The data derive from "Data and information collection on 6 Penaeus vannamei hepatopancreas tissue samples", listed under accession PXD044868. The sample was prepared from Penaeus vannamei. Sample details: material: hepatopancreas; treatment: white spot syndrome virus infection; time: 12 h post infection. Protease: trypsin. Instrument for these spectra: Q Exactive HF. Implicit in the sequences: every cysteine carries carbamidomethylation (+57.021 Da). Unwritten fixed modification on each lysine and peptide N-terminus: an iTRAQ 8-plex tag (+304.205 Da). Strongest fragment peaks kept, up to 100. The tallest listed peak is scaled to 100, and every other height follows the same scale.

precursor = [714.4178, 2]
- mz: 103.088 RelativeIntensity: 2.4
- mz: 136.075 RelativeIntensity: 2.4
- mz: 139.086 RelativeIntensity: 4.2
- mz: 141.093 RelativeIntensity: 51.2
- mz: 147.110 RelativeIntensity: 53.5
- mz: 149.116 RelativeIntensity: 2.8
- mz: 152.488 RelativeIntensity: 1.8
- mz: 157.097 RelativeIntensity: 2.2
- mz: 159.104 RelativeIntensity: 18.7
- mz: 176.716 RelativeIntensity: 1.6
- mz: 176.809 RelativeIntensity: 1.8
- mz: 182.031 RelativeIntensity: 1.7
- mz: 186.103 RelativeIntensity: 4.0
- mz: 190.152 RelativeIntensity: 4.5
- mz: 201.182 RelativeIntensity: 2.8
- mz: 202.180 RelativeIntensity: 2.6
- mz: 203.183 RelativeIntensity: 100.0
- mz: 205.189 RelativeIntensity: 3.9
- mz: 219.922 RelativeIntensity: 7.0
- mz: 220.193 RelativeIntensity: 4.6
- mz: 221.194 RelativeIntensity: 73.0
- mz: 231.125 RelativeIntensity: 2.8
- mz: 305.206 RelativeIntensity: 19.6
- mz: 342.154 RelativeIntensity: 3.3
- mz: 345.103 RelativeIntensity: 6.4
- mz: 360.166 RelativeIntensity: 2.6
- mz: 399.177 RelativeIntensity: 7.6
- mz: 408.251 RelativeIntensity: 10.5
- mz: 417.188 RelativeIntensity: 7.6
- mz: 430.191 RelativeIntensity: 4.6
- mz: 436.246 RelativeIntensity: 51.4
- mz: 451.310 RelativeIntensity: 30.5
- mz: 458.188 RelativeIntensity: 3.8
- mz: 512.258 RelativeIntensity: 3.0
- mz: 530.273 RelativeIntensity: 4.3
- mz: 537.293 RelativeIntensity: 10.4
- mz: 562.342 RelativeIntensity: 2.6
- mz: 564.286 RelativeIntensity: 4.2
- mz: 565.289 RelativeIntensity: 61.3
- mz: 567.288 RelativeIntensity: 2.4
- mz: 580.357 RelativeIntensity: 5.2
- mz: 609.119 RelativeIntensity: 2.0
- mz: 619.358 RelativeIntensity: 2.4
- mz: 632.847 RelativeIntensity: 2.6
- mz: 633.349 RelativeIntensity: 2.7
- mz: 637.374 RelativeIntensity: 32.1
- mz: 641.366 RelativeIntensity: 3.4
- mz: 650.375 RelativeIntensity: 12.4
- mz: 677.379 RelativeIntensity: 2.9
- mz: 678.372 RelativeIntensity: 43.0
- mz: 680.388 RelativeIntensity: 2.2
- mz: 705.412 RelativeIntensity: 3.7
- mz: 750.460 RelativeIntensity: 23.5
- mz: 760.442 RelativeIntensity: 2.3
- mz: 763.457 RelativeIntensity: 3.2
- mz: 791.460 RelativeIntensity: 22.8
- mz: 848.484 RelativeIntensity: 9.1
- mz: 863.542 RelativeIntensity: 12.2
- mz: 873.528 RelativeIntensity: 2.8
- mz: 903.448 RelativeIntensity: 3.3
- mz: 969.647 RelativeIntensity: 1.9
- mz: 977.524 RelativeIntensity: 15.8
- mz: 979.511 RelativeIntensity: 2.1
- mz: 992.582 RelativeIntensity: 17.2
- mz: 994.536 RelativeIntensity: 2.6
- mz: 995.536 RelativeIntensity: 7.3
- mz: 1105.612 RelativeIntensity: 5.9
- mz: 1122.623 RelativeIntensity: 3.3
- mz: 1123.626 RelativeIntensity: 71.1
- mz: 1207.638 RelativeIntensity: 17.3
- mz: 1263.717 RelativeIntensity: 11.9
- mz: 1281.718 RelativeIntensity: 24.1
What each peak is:
mz,ion
451.31,y1 +K
580.36,y2 +E
637.37,y3 +G
750.46,y4 +L
863.54,y5 +I
992.58,y6 +E
436.25,b1 +M
565.29,b2 +E
678.37,b3 +I
791.46,b4 +L
848.48,b5 +G
977.52,b6 +E
562.34,y2-H2O
619.36,y3-H2O
408.25,a1
537.29,a2
650.38,a3
763.46,a4
705.41,precursor-H2O(2+)
Plausible peptides:
1. MEILGEK	secure
Modifications: only the fixed ones
Monoisotopic mass: 1426.8315 Da
Share of listed intensity explained: 38%
Backbone bonds with an ion: 6 of 6
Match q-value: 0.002
Organism: Penaeus vannamei
Neutral mass: 1426.821 Da
Cleavage: one end was not made by the enzyme
Order not shown by the fragments: none